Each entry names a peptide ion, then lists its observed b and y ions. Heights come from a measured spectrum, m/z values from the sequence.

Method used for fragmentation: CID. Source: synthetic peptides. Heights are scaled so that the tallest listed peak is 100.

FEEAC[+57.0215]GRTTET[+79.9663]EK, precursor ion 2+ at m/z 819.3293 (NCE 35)
276.155 42 y2
277.118 24 b2
406.161 23 b3
457.169 17 y3
476.203 1 b8²⁺
477.198 22 b4
501.219 4 y8²⁺
581.234 10 y9²⁺
591.248 15 b10²⁺
616.753 31 y10²⁺
637.229 15 b5
681.274 95 y11²⁺
687.260 17 y5
694.250 3 b6
745.795 18 y12²⁺
746.277 9 b12²⁺
788.307 100 y6
850.351 30 b7
944.408 9 y7
951.399 37 b8
1001.430 41 y8
1052.447 13 b9
1161.461 14 y9
1181.489 98 b10
1232.498 3 y10
1361.540 5 y11
1491.546 13 b12

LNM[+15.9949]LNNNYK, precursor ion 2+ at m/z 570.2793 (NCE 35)
228.134 29 b2
310.176 19 y2
375.170 43 b3
424.219 21 y3
456.716 56 y7²⁺
488.254 27 b4
513.737 52 y8²⁺
538.262 99 y4
602.297 11 b5
652.305 100 y5
716.340 6 b6
765.389 95 y6
830.383 8 b7
912.424 98 y7
993.446 9 b8
1026.467 7 y8

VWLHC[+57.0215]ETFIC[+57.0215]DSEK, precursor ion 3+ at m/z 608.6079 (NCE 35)
276.155 1 y2
286.155 8 b2
319.626 4 y5²⁺
348.668 1 b5²⁺
363.187 4 y3
376.168 16 y6²⁺
399.239 3 b3
413.189 5 b6²⁺
449.702 25 y7²⁺
463.713 21 b7²⁺
478.214 12 y4
500.226 9 y8²⁺
536.298 9 b4
537.247 36 b8²⁺
564.747 6 y9²⁺
593.789 25 b9²⁺
638.245 76 y5
644.763 5 y10²⁺
673.805 7 b10²⁺
696.329 3 b5
713.292 7 y11²⁺
731.318 7 b11²⁺
751.329 52 y6
769.834 100 y12²⁺
774.834 8 b12²⁺
825.371 6 b6
839.355 7 b13²⁺
862.874 20 y13²⁺
898.398 24 y7
926.419 14 b7
999.445 6 y8
1073.487 19 b8
1186.571 3 b9
1288.518 2 y10